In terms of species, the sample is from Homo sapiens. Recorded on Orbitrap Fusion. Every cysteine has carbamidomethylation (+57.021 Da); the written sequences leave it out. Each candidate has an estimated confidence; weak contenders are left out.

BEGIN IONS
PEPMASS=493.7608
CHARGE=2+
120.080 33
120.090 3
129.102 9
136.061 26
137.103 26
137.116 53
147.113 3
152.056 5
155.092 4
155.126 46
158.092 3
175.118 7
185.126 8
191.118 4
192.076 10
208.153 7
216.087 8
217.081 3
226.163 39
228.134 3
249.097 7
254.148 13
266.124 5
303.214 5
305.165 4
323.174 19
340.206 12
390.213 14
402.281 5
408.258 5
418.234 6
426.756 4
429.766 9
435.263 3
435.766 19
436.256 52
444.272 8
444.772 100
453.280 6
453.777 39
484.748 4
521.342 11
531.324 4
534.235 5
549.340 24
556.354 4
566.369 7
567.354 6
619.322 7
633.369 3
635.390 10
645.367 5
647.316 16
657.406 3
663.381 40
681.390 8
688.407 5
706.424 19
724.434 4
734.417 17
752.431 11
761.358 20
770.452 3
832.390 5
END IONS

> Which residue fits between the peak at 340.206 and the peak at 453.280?
Observed 113.074, residue mass 113.084, matched to leucine or isoleucine (L/I).

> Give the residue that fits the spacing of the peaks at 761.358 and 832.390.
Observed 71.032, residue mass 71.037, matched to alanine (A).

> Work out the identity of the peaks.
155.126 is y(1) +K(+8), 226.163 is y(2) +A, 340.206 is y(3) +N, 453.280 is y(4) +L, 566.369 is y(5) +L, 254.148 is b(2) +R(+10)S, 534.235 is b(4) +S(ph)L, 647.316 is b(5) +L, 761.358 is b(6) +N, 832.390 is b(7) +A, 137.116 is y(1)-H2O, 208.153 is y(2)-H2O, 635.390 is y(6)-H3PO4, 323.174 is b(3)-H3PO4, 436.256 is b(4)-H3PO4, 549.340 is b(5)-H3PO4, 663.381 is b(6)-H3PO4, 734.417 is b(7)-H3PO4, 619.322 is a(5), 444.772 is prec-H3PO4²⁺, 484.748 is prec-H2O²⁺, 228.134 is internal LN

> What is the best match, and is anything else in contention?
1. R(+10)SS(ph)LLNAK(+8)	fairly confident
2. R(+10)SS(ph)ILNAK(+8)	doubtful
The I/L forms fit the peaks equally well.